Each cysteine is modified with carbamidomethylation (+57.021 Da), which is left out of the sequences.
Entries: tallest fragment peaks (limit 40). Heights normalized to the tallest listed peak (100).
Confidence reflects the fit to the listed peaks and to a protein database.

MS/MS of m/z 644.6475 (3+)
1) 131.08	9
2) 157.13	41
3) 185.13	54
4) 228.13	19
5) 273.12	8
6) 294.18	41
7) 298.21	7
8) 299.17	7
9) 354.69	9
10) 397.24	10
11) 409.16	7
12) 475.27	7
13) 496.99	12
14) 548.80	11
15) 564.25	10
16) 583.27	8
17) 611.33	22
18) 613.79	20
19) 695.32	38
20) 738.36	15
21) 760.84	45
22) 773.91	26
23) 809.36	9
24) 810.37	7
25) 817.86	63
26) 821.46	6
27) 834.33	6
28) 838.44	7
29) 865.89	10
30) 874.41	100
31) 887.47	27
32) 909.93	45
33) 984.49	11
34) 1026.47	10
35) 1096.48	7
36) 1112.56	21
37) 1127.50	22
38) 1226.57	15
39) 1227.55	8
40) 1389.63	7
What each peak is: 294.18 [y2] | 810.37 [y6] | 1127.50 [y9] | 564.25 [y9 2+] | 1226.57 [y10] | 613.79 [y10 2+] | 1389.63 [y11] | 695.32 [y11 2+] | 760.84 [y12 2+] | 817.86 [y13 2+] | 874.41 [y14 2+] | 583.27 [y14 3+] | 909.93 [y15 2+] | 185.13 [b2] | 298.21 [b3] | 809.36 [y13-NH3 2+] | 865.89 [y14-NH3 2+] | 157.13 [a2] | 228.13 [internal-LN] | 299.17 [internal-ALN] | 409.16 [internal-NMY]
Candidates:
#1 LALNMYVTSEHTYDFK, very high
Mods: none
Formula: C88H130N20O27S
Error: +3.7 ppm
Intensity explained: 71%
From protein: Ribonucleoside-diphosphate reductase large subunit (RRM1, P23921)
Protein positions: 449-464
Organism: Homo sapiens

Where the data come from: Material from Homo sapiens was analysed. The method of fragmentation was HCD.